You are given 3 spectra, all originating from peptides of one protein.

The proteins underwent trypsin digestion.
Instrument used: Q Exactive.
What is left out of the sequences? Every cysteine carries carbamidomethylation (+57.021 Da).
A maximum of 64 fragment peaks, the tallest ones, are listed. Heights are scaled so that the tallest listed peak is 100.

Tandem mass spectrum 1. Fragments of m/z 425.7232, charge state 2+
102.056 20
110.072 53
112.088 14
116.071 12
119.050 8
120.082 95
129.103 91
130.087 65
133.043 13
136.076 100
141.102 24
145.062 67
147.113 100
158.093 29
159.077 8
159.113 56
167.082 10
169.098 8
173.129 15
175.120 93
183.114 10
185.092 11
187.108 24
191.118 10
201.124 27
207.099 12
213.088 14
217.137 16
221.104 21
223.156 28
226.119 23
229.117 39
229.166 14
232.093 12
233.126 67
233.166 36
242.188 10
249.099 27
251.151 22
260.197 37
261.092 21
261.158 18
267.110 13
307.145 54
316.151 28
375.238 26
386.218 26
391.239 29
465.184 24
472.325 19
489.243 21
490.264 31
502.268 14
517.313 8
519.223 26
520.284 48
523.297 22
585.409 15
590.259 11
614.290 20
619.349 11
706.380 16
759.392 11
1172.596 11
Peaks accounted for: y1 147.113, y1-H2O 129.103, b2 145.062, y1-NH3 130.087, y4 520.284, y2 260.197, y3 391.239, int. SVE 316.151, Imm-E 102.056, y6 706.380, y4-H2O 502.268, b3 232.093, y5 619.349, y2-H2O 242.188
Best match: SGSVEMLK
Reliability: 0.99

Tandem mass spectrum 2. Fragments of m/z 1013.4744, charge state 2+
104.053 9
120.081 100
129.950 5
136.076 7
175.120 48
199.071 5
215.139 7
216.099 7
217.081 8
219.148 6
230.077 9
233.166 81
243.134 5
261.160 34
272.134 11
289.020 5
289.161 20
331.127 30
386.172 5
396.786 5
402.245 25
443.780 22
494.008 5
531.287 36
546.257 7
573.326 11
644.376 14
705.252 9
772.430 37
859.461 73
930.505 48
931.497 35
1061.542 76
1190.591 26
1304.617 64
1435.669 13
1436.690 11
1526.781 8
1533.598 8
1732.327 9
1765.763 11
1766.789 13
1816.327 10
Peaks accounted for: Imm-F 120.081, a2 233.166, y10 1061.542, y8 859.461, y12 1304.617, y1 175.120, y9 930.505, y7 772.430, y4 531.287, b2 261.160, int. TDN 331.127, y11 1190.591, y3 402.245, y2 289.161, y5 644.376, y13 1435.669, y2-NH3 272.134, y16 1765.763, Imm-M 104.053, int. DN 230.077, int. TD 217.081, int. IT 215.139, int. ASG 216.099, int. IE 243.134, int. TD-H2O 199.071
Best match: FITDNMNEMASGAIEINR
Reliability: 0.99

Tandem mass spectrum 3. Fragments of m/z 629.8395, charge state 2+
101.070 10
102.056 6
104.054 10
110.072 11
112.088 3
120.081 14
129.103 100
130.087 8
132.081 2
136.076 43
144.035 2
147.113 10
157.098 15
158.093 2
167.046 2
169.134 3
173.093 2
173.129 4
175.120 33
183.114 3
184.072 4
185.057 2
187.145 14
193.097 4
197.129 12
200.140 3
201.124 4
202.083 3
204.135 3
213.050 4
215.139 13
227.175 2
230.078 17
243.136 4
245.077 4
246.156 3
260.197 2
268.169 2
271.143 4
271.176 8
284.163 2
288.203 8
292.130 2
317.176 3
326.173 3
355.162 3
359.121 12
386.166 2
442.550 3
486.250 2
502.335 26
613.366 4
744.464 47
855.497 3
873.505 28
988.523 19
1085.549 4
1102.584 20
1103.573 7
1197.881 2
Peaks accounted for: a2 129.103, y6 744.464, y1 175.120, y7 873.505, y4 502.335, y9 1102.584, y8 988.523, int. ND 230.078, b2 157.098, int. TI-CO 187.145, int. TI 215.139, int. NDE 359.121, int. TI-H2O 197.129, y2 288.203, y2-NH3 271.176, Imm-E 102.056, y9-NH3 1085.549, b3 271.143, y5-H2O 613.366, int. DE 245.077, int. EI 243.136, int. ND-CO 202.083, y7-H2O 855.497, Imm-R-NH3 112.088, y8-NH3++ 486.250, b4 386.166, y1-NH3 158.093, int. IL 227.175
Best match: GVNDEIETILR
Reliability: 0.99

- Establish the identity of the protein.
  Methyl-accepting transducer domain-containing protein (HMPREF9195_00883, A0AA87TFC8, Treponema medium).

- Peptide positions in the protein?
  GVNDEIETILR (231-241), SGSVEMLK (546-553), FITDNMNEMASGAIEINR (571-588).

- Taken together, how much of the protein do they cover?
  They account for 37 of the protein's 617 residues (6%).